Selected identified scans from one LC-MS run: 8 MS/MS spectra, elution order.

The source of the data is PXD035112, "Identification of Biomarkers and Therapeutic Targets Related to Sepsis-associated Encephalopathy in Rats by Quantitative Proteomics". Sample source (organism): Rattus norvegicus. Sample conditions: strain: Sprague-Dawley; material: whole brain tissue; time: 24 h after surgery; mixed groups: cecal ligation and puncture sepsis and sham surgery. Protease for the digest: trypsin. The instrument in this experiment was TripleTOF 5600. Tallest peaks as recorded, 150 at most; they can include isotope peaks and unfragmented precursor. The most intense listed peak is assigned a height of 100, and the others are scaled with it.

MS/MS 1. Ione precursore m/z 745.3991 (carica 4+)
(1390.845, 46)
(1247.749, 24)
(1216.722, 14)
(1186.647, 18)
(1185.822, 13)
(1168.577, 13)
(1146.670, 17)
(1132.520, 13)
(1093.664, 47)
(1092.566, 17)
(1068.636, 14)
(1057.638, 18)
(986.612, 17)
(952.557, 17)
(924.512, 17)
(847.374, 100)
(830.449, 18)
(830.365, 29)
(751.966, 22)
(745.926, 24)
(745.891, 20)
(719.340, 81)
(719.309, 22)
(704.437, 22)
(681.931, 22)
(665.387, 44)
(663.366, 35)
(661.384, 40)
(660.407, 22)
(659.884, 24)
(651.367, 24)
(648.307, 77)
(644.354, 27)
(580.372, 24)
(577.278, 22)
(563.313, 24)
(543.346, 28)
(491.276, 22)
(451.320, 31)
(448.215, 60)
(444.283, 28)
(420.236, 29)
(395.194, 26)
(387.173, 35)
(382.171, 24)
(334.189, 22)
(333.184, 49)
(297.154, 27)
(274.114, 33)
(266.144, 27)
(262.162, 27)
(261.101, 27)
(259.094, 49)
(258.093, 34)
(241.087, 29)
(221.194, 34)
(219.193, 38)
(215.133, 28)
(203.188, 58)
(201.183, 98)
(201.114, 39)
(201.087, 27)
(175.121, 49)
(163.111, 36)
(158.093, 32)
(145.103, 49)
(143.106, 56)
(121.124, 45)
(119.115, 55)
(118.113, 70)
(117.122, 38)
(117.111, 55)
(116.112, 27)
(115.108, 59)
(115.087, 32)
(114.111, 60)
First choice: (+304.21)-RAEK(+304.21)PGAALESGAGEVQAAEDASR (prob. 0.90)
Monoisotopic mass: 2977.5678 Da
Bonds covered: 11 of 23
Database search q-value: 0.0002
Neutral mass: 2977.567 Da
Ions assigned: y1 (175.121), y3 (333.184), y4 (448.215), y6 (648.307), y7 (719.340), y8 (847.374), y11 (1132.520), b3 (661.384), b6 (1247.749), b9^2 (751.966), b14^2 (952.557), y1-17 (158.093), y8-17 (830.365), b3-17 (644.354), internal PGAA (297.154), tag reporter (114.111), tag reporter (115.108), tag reporter (116.112), tag reporter (117.111), tag reporter (117.122), tag reporter (118.113), tag reporter (119.115), y3+i (334.189)

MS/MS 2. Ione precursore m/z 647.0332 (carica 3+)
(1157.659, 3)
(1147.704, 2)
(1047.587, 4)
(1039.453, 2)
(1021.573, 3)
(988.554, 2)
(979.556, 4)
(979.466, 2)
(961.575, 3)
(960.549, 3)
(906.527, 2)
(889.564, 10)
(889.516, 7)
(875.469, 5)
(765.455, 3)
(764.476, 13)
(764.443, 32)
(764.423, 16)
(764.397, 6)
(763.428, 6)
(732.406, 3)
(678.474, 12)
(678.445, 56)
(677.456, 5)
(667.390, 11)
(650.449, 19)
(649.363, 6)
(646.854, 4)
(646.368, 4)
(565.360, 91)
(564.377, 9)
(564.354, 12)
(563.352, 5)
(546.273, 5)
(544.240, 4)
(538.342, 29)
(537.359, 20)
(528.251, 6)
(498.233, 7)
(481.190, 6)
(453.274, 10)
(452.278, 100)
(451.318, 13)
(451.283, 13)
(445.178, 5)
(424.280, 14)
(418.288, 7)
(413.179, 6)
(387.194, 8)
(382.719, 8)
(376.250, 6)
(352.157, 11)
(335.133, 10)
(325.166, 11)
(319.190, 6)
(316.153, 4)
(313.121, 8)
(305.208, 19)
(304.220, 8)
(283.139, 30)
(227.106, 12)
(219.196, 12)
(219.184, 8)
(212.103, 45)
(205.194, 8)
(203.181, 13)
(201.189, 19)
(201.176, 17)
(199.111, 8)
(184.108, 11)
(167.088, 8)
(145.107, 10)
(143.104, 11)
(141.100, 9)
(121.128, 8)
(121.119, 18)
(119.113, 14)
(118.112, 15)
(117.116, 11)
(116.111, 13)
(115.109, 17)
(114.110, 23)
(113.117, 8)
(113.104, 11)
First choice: (+304.21)-FLIPNASQPESK(+304.21) (prob. 0.99)
Monoisotopic mass: 1938.1036 Da
Bonds covered: 8 of 11
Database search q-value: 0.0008
Neutral mass: 1938.078 Da
Ions assigned: y1 (451.318), y2 (538.342), y3 (667.390), y4 (764.443), y4^2 (382.719), b1 (452.278), b2 (565.360), b3 (678.445), b7 (1047.587), y5-17 (875.469), b8-18 (1157.659), a1 (424.280), a2 (537.359), a3 (650.449), internal PN-28 (184.108), internal PN (212.103), internal PNA (283.139), tag reporter (113.104), tag reporter (113.117), tag reporter (114.110), tag reporter (115.109), tag reporter (116.111), tag reporter (117.116), tag reporter (118.112), tag reporter (119.113), tag reporter (121.119)

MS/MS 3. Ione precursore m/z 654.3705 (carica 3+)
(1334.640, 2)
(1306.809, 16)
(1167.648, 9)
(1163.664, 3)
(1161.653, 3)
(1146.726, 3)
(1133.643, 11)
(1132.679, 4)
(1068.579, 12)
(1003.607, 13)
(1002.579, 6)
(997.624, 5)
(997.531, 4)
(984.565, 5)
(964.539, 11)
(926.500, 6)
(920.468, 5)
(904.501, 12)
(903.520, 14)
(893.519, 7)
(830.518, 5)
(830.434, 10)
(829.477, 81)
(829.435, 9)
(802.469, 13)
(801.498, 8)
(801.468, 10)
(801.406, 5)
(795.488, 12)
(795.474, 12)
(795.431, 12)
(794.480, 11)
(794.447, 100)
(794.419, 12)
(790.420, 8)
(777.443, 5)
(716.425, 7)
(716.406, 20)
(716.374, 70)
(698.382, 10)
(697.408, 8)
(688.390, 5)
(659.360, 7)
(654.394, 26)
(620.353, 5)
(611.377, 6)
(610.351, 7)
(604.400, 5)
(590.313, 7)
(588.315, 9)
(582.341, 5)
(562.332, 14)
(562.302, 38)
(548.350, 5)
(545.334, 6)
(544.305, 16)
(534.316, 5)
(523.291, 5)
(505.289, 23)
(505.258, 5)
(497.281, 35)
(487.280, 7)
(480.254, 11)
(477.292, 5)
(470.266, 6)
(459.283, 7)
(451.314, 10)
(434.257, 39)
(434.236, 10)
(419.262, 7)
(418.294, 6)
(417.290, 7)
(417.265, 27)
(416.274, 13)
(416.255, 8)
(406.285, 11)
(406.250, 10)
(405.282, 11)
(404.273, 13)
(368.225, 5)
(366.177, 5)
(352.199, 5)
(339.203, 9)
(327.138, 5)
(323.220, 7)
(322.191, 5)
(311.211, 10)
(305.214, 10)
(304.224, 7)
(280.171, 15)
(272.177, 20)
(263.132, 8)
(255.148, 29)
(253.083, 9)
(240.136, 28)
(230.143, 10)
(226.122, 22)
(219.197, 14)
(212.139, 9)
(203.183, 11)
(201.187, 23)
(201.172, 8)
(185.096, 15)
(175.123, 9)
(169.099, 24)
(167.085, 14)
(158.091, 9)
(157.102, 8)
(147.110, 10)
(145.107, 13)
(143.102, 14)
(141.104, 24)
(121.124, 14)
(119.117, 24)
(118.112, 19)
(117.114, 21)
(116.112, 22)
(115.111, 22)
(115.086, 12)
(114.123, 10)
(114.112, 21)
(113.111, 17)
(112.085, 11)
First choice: (+304.21)-EAGPGLPAAVPSLPQPR (prob. 0.99)
Monoisotopic mass: 1960.1049 Da
Bonds covered: 11 of 16
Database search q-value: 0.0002
Neutral mass: 1960.090 Da
Ions assigned: y4 (497.281), y6 (697.408), y7 (794.447), y8 (893.519), y9 (964.539), b1 (434.257), b2 (505.289), b3 (562.302), b4 (659.360), b5 (716.374), b6 (829.477), b9 (1068.579), b10 (1167.648), y1-17 (158.091), y2-17 (255.148), y4-17 (480.254), b2-18 (487.280), b3-18 (544.305), b5-18 (698.382), a1 (406.250), a2 (477.292), a3 (534.316), a5 (688.390), a6 (801.468), internal LPQ (339.203), imm(R-17) (112.085), tag reporter (113.111), tag reporter (114.112), tag reporter (115.111), tag reporter (116.112), tag reporter (117.114), tag reporter (118.112), tag reporter (119.117)

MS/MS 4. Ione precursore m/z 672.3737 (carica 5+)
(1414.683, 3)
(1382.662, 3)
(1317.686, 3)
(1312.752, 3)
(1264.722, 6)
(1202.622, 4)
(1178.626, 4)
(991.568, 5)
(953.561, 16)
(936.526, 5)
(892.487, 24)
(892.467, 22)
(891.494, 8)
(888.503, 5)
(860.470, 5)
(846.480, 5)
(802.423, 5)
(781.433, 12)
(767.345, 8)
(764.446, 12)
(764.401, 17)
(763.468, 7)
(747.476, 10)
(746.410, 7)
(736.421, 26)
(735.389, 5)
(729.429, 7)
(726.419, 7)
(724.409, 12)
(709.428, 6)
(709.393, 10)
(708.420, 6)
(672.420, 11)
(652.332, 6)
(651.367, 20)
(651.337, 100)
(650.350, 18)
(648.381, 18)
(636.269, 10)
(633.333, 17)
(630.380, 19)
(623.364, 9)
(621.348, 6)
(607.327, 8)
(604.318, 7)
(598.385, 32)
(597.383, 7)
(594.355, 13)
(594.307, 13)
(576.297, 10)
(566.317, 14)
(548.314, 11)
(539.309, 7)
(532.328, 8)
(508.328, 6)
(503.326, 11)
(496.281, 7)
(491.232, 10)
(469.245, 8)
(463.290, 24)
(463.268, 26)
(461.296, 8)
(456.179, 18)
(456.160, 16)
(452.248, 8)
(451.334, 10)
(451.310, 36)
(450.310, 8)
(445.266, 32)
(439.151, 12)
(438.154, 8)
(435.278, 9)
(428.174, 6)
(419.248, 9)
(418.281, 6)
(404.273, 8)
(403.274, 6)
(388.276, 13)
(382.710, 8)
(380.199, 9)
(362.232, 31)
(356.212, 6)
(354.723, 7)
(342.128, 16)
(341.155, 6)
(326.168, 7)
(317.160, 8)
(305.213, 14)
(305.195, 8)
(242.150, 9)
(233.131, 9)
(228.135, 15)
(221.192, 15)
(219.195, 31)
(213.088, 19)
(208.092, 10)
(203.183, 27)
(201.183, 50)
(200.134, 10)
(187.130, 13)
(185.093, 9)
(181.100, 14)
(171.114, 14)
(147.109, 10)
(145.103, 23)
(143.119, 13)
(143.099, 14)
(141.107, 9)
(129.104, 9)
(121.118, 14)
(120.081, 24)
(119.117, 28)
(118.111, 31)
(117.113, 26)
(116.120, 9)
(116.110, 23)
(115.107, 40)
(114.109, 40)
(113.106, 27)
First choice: (+304.21)-GTMGLQVGASK(+304.21)PDENPTINLQFK(+304.21) (prob. 0.90)
Monoisotopic mass: 3356.8530 Da
Bonds covered: 9 of 22
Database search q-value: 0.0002
Neutral mass: 3356.832 Da
Ions assigned: y1 (451.310), y2 (598.385), y5 (953.561), y12^2 (860.470), b1 (362.232), b2 (463.290), b4 (651.337), b6 (892.487), b7 (991.568), y3-17 (709.428), y5-17 (936.526), b2-18 (445.266), b4-18 (633.333), b5-18 (746.410), a2 (435.278), a3 (566.317), internal VGA (228.135), internal PDE (342.128), whole tag (305.213), tag reporter (113.106), tag reporter (114.109), tag reporter (115.107), tag reporter (116.110), tag reporter (116.120), tag reporter (117.113), tag reporter (118.111), tag reporter (119.117), tag reporter (121.118)

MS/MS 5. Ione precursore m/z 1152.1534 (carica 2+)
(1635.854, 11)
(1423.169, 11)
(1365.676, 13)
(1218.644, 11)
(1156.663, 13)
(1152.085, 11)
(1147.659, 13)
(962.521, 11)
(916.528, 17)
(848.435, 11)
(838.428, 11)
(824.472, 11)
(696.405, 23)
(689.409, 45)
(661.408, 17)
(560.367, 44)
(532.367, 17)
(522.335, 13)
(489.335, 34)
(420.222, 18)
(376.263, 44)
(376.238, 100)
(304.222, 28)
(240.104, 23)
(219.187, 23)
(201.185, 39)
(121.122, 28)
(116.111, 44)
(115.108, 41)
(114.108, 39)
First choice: (+304.21)-ALAESWNAAFLESSAK(+304.21) (prob. 0.90)
Monoisotopic mass: 2302.2419 Da
Bonds covered: 7 of 15
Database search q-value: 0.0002
Neutral mass: 2302.292 Da
Ions assigned: y4 (696.405), y8 (1156.663), b2 (489.335), b3 (560.367), b4 (689.409), b6 (962.521), b9 (1218.644), a3 (532.367), tag reporter (114.108), tag reporter (115.108), tag reporter (116.111), tag reporter (121.122)

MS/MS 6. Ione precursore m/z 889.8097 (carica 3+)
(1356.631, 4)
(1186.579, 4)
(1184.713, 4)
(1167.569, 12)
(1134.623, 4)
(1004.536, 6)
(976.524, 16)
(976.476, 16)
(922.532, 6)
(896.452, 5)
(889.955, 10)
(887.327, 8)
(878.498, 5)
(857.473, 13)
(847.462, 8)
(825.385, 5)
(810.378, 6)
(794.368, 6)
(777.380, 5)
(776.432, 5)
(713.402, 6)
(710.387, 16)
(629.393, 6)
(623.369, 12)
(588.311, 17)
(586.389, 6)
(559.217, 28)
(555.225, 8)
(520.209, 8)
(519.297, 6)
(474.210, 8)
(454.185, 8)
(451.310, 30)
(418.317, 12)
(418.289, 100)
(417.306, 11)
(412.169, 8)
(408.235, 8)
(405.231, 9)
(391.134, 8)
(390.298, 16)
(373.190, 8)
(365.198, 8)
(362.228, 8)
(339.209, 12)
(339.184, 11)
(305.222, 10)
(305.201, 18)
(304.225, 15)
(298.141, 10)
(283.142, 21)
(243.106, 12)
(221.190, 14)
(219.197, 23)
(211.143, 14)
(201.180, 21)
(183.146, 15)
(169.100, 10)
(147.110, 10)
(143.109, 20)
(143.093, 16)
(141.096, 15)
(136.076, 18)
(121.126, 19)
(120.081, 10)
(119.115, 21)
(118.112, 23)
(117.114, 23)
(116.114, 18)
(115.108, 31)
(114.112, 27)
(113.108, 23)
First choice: (+304.21)-IPATC(+57.02)EPIQSVYFFSGDK(+304.21) (prob. 0.99)
Monoisotopic mass: 2666.3875 Da
Bonds covered: 9 of 17
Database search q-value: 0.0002
Neutral mass: 2666.407 Da
Ions assigned: y1 (451.310), y3 (623.369), y4 (710.387), y5 (857.473), y6 (1004.536), b1 (418.289), b3 (586.389), b5 (847.462), b6 (976.524), a1 (390.298), internal PATC(+57.02)E (559.217), imm(Y) (136.076), tag reporter (113.108), tag reporter (114.112), tag reporter (115.108), tag reporter (116.114), tag reporter (117.114), tag reporter (118.112), tag reporter (119.115)

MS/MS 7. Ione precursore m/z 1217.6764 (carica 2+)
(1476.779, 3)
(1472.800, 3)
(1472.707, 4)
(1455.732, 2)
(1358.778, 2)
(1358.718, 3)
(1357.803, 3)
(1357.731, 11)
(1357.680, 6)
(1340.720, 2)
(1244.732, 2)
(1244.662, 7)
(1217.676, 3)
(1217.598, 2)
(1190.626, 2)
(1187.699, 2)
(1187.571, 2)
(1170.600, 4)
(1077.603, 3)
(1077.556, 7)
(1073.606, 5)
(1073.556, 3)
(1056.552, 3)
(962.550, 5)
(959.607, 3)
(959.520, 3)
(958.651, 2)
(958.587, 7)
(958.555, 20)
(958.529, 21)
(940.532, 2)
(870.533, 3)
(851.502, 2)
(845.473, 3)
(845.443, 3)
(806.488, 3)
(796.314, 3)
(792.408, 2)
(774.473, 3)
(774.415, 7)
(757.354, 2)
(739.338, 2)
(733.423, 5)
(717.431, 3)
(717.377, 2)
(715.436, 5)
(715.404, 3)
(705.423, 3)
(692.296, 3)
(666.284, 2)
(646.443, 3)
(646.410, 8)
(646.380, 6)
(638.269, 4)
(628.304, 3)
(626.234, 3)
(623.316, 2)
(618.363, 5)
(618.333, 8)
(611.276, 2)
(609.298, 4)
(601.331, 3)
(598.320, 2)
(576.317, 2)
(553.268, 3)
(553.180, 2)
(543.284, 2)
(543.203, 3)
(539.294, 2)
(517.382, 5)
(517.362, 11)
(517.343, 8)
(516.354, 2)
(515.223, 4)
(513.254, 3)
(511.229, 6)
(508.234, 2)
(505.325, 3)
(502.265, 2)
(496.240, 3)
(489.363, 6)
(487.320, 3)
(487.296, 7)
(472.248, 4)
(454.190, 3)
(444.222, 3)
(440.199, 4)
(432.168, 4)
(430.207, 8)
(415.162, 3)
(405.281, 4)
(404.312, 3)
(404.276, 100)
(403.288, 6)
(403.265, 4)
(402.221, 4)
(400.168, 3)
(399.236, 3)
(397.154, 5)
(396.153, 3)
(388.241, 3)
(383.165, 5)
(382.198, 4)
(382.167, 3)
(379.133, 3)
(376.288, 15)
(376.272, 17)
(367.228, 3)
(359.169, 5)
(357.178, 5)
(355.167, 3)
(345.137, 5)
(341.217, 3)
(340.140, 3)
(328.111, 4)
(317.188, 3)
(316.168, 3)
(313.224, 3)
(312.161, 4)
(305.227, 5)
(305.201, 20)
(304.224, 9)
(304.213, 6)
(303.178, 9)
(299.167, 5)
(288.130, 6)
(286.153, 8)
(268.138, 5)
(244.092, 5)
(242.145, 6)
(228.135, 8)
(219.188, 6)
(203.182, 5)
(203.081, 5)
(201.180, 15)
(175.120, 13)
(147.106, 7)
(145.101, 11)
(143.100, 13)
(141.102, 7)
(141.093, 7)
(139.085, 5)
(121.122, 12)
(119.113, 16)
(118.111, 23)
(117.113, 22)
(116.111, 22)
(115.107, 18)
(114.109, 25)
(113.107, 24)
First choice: (+304.21)-VIESTQDLGNDLAGVMALQR (prob. 0.99)
Monoisotopic mass: 2433.2840 Da
Bonds covered: 13 of 19
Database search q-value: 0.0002
Neutral mass: 2433.338 Da
Ions assigned: y1 (175.120), y2 (303.178), y4 (487.296), y5 (618.333), y7 (774.415), y8 (845.473), y9 (958.555), y12 (1244.662), y13 (1357.731), b1 (404.276), b2 (517.362), b3 (646.410), b6 (962.550), b7 (1077.556), b11 (1476.779), y2-17 (286.153), y3-17 (399.236), y10-17 (1056.552), y11-17 (1170.600), y13-17 (1340.720), y14-17 (1455.732), y15-17^2 (792.408), b4-18 (715.436), a1 (376.288), a2 (489.363), internal AGV (228.135), internal MAL (316.168), internal LAGV (341.217), internal QDL (357.178), tag reporter (113.107), tag reporter (114.109), tag reporter (115.107), tag reporter (116.111), tag reporter (117.113), tag reporter (118.111), tag reporter (119.113), tag reporter (121.122), b1+i (405.281)

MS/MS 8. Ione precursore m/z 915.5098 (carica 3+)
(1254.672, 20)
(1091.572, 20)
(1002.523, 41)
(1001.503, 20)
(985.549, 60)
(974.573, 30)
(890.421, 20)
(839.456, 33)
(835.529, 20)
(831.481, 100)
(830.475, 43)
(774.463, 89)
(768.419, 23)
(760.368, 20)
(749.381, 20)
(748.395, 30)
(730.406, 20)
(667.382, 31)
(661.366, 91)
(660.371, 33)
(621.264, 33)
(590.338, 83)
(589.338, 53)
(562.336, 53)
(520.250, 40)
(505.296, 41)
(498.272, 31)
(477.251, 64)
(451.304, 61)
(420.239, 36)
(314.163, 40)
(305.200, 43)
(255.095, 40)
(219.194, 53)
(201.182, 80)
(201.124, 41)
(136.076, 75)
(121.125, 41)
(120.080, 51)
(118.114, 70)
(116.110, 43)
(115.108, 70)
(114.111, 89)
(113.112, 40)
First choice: (+304.21)-DGLALGPGPFVTALEYATDTK(+304.21) (prob. 0.90)
Monoisotopic mass: 2743.4894 Da
Bonds covered: 12 of 20
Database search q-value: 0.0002
Neutral mass: 2743.508 Da
Ions assigned: y1 (451.304), y3 (667.382), y4 (768.419), y5 (839.456), y6 (1002.523), b1 (420.239), b2 (477.251), b3 (590.338), b4 (661.366), b5 (774.463), b6 (831.481), b8 (985.549), a3 (562.336), imm(Y) (136.076), tag reporter (113.112), tag reporter (114.111), tag reporter (115.108), tag reporter (116.110), tag reporter (118.114)